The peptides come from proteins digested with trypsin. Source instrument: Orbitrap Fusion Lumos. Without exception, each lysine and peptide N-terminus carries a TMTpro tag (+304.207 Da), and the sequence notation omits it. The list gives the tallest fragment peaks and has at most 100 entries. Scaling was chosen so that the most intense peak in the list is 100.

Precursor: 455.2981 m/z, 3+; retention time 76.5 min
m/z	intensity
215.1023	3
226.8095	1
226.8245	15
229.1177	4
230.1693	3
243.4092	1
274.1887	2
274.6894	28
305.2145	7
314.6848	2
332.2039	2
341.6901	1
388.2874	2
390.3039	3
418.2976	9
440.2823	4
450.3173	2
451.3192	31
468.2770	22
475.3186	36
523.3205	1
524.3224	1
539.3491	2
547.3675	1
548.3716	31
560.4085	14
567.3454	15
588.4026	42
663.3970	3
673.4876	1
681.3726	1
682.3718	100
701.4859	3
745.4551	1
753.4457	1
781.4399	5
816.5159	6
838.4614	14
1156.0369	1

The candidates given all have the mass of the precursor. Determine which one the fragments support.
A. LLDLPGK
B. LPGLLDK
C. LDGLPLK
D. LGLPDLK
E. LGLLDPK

E; LGLLDPK. Looking at matched b and y ions, we get 2 for A, 2 for B, 2 for C, 4 for D and 10 for E.

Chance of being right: 0.99
Annotated peaks:
- internal LD, 229.1177
- y_2^2, 274.6894
- cleaved tag, 305.2145
- y_3^2, 332.2039
- a_1, 390.3039
- b_1, 418.2976
- y_1, 451.3192
- b_2, 475.3186
- y_2, 548.3716
- a_3, 560.4085
- b_3, 588.4026
- y_3, 663.3970
- a_4, 673.4876
- b_4, 701.4859
- b_5, 816.5159